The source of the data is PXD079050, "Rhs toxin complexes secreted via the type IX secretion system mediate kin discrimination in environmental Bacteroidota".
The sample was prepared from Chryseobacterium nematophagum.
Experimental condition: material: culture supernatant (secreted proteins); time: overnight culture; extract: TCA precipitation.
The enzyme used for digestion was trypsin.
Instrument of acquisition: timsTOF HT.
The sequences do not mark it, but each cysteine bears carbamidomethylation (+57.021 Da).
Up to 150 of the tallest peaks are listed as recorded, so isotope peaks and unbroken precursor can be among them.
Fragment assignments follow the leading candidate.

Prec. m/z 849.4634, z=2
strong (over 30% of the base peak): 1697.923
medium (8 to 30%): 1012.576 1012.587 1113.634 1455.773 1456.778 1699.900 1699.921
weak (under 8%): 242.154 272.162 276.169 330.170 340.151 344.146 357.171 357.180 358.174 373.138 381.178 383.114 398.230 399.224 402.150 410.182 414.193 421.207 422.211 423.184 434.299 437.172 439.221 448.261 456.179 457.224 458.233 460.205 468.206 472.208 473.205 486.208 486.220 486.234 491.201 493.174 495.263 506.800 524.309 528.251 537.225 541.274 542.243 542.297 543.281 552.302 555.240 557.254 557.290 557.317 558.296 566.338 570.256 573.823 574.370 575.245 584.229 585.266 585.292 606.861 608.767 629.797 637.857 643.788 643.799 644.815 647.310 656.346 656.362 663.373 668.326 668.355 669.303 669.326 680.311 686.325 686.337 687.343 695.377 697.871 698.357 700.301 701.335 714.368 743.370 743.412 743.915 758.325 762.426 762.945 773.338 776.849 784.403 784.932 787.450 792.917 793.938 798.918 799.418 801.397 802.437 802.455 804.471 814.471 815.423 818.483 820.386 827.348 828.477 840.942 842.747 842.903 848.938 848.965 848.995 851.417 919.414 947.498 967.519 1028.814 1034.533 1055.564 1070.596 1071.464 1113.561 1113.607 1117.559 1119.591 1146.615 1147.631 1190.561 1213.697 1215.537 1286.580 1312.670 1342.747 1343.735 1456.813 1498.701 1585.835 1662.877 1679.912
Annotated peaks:
b2 242.154
int. EVT 330.170
b3-NH3 340.151
int. DEV 344.146
b3 357.180
int. QDE 373.138
y3-H2O 421.207
y3 439.221
b4-H2O 468.206
int. QDEV 472.208
b4 486.220
y8 2+ 506.800
y4 552.302
y9 2+ 557.317
b10 2+ 573.823
int. PLHIL 574.370
b5 585.292
y10 2+ 606.861
b6-H2O 668.326
b6-NH3 669.303
b6 686.337
b6 M+1 687.343
y13-NH3 2+ 784.403
y13 2+ 792.917
y6 802.437
precursor-NH3 2+ 840.942
y8 1012.587
y9 1113.634
b10 1146.615
y12 1456.778
precursor 1697.923
Best hit: LQDEVTPLHILEYK (confidence 0.99)
Matched intensity: 47%
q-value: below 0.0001
Source protein: Purine nucleoside phosphorylase (D1632_17085, A0A3M7L7N0)
Residues: 33-46
Organism: Chryseobacterium nematophagum
Neutral mass: 1696.912 Da